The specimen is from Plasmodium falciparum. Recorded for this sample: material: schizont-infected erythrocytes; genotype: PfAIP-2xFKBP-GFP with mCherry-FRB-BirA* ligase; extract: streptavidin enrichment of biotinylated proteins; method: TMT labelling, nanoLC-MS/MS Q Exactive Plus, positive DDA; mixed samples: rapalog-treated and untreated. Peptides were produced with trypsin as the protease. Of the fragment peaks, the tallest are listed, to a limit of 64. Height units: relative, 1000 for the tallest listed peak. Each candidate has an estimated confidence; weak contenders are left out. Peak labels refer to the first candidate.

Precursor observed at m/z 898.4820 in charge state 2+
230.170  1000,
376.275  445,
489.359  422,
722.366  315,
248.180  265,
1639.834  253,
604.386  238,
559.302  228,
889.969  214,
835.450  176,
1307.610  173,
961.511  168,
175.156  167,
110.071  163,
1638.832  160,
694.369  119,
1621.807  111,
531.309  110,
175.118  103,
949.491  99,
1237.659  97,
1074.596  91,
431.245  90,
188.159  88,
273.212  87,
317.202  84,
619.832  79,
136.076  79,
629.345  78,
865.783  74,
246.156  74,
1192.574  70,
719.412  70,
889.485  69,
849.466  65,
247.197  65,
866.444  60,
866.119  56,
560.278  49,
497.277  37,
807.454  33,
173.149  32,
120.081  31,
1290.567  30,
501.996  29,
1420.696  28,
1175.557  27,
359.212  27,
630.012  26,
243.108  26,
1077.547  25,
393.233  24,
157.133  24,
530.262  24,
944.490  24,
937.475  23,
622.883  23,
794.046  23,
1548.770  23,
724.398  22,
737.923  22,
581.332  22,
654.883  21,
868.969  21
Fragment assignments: 376.275: y1, 489.359: y2, 604.386: y3, 719.412: y4, 961.511: y6, 1074.596: y7, 1237.659: y8, 317.202: b1, 431.245: b2, 559.302: b3, 722.366: b4, 835.450: b5, 949.491: b6, 1077.547: b7, 1192.574: b8, 1307.610: b9, 1420.696: b10, 944.490: y6-NH3, 1175.557: b8-NH3, 1290.567: b9-NH3, 531.309: a3, 694.369: a4, 807.454: a5, 889.969: parent-NH3^2, 243.108: internal NQ, 136.076: imm(Y), 230.170: whole tag
Sequence: [TMT6plex]-SNQYINQDDIK[TMT6plex]
Estimated confidence: very strong
PTMs: a TMT 6/10/11-plex tag on the N-terminus and a TMT 6/10/11-plex tag on K11
Chemical formula: C72[13C]8H128N18[15N]2O26
Theoretical neutral mass: 1794.9518 Da
Error: -1.3 ppm
Explained intensity: 64%
Backbone bonds with an ion: 10 of 10
Species: Plasmodium falciparum
Measured neutral mass: 1794.949 Da
Termini: one end was not made by the enzyme